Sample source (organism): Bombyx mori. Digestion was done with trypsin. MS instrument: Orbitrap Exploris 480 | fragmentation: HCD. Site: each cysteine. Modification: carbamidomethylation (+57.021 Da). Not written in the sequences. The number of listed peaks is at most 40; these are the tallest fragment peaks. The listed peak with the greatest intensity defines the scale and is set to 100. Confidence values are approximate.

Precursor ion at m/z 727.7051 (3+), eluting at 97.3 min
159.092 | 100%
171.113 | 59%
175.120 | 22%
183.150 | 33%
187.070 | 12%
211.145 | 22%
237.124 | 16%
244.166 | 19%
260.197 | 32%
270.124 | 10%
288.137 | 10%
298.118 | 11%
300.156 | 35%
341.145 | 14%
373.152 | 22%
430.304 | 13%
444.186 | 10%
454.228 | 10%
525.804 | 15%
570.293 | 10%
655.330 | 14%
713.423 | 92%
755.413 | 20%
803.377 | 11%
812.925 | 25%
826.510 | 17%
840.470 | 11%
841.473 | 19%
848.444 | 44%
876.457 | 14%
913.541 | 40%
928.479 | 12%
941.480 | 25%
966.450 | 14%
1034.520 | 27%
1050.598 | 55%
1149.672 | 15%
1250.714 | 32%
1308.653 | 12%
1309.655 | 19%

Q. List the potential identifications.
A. IGEWADCVTVHSLPGEGILK, 99%

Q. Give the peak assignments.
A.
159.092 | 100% imm(W)
171.113 | 59% b2
175.120 | 22% ?
183.150 | 33% internal-LP-CO
187.070 | 12% ?
211.145 | 22% internal-LP
237.124 | 16% ?
244.166 | 19% ?
260.197 | 32% y2
270.124 | 10% ?
288.137 | 10% ?
298.118 | 11% ?
300.156 | 35% b3
341.145 | 14% internal-PGEG
373.152 | 22% internal-GEW
430.304 | 13% y4
444.186 | 10% ?
454.228 | 10% internal-PGEGI
525.804 | 15% y10++
570.293 | 10% ?
655.330 | 14% ?
713.423 | 92% y7
755.413 | 20% y14++
803.377 | 11% ?
812.925 | 25% y15++
826.510 | 17% y8
840.470 | 11% ?
841.473 | 19% ?
848.444 | 44% y16++
876.457 | 14% ?
913.541 | 40% y9
928.479 | 12% ?
941.480 | 25% y17++
966.450 | 14% ?
1034.520 | 27% y19++
1050.598 | 55% y10
1149.672 | 15% y11
1250.714 | 32% y12
1308.653 | 12% ?
1309.655 | 19% ?

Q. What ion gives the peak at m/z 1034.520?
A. You are looking at y19++ at m/z 1034.520, which corresponds to the last 19 residues (GEWADCVTVHSLPGEGILK), charge 2+.